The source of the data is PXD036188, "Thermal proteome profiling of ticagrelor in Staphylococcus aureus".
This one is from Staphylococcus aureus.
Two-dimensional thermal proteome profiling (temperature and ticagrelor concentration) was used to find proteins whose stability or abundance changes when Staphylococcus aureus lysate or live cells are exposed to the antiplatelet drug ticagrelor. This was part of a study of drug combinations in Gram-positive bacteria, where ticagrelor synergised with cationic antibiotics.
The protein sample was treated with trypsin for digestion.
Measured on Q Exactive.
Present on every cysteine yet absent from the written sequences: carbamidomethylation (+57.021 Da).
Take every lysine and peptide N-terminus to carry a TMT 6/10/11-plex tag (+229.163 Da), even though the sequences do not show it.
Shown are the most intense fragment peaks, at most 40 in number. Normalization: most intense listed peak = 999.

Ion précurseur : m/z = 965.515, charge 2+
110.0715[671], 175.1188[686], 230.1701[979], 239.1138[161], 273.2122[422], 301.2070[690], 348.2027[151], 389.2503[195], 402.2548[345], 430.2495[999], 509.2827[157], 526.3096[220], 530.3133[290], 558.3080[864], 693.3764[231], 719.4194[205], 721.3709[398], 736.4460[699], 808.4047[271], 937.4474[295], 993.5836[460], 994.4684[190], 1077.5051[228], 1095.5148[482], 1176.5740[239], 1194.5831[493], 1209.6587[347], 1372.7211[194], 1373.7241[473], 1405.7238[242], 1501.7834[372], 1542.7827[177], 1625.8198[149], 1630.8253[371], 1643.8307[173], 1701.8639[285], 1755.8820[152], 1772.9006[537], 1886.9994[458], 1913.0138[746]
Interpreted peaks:
175.1188	y1 +R
389.2503	y3 +TL
526.3096	y4 +H
736.4460	y6 +PL
993.5836	y9 +GTV
1209.6587	y11 +SE
1372.7211	y12 +Y
301.2070	b1 +A
430.2495	b2 +E
558.3080	b3 +Q
721.3709	b4 +Y
808.4047	b5 +S
937.4474	b6 +E
994.4684	b7 +G
1095.5148	b8 +T
1194.5831	b9 +V
509.2827	y4-NH3
719.4194	y6-NH3
1077.5051	b8-H2O
1176.5740	b9-H2O
273.2122	a1
402.2548	a2
530.3133	a3
693.3764	a4
239.1138	HT internal
348.2027	PLH internal
110.0715	immonium H
230.1701	tag ion
Peptide call: AEQYSEGTVPLHTLR
Match confidence: 99%
PTMs: only the fixed ones
Chemical formula: C82[13C]4H137N22[15N]O27
Explained intensity: 74%
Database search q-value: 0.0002
Taxon: Staphylococcus aureus
Observed mass: 1929.015 Da
Order not fixed by the main ion series: P10-L11, T13-L14